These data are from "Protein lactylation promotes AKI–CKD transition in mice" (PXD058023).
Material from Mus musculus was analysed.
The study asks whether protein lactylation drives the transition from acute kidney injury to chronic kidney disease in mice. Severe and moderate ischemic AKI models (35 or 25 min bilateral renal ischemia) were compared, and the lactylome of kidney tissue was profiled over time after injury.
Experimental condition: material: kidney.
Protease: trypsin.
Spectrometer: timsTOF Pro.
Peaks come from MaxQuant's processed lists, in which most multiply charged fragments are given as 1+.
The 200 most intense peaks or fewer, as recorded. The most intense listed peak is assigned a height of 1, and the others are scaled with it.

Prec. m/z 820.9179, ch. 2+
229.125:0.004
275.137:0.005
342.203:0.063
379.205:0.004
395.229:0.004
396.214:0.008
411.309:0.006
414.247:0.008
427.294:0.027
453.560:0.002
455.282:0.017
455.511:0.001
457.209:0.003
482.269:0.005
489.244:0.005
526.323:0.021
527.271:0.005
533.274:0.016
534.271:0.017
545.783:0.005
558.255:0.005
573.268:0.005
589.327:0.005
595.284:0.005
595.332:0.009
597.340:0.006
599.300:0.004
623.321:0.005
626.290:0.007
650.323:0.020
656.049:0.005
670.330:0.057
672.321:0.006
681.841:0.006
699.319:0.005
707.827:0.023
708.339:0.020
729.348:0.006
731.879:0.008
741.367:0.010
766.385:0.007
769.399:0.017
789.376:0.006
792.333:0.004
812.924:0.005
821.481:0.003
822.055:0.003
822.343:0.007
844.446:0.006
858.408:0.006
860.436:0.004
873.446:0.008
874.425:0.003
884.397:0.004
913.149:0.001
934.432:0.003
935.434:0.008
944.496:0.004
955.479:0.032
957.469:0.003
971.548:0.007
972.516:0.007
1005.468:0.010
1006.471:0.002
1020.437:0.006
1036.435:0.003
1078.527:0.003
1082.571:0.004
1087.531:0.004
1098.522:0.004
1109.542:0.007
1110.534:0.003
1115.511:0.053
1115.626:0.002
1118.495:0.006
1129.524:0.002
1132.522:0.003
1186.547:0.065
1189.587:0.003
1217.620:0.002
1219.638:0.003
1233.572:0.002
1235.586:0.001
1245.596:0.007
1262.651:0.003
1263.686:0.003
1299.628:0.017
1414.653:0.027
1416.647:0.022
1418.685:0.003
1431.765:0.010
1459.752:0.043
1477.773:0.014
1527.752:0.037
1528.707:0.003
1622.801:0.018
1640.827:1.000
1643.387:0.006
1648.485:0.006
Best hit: ILDIAC[Carbamidomethyl]WVHHK[hydroxyisobutyryl]Y (90%)
Elemental formula: C77H113N19O19S | Theoretical neutral mass: 1639.8181 Da | Precursor error: +1.9 ppm | Explained intensity: 79% | Cleavages seen: 11 of 11 | Protein match: Cathepsin D (Ctsd, P18242) | Measured neutral mass: 1639.821 Da | Peptide ends: one end was not made by the enzyme | Order taken from the database: none
Peak annotations: [(396.21, "y(2)"), (533.27, "y(3)"), (670.33, "y(4)"), (769.40, "y(5)"), (955.48, "y(6)"), (1115.51, "y(7)"), (558.26, "y(7)^2"), (1186.55, "y(8)"), (1299.63, "y(9)"), (650.32, "y(9)^2"), (1414.65, "y(10)"), (707.83, "y(10)^2"), (1527.75, "y(11)"), (342.20, "b(3)"), (455.28, "b(4)"), (526.32, "b(5)"), (623.32, "b(10)^2"), (1459.75, "b(11)"), (699.32, "y(10)-NH3^2"), (545.78, "b(9)-H2O^2"), (427.29, "a(4)"), (1431.77, "a(11)"), (1640.83, "prec")]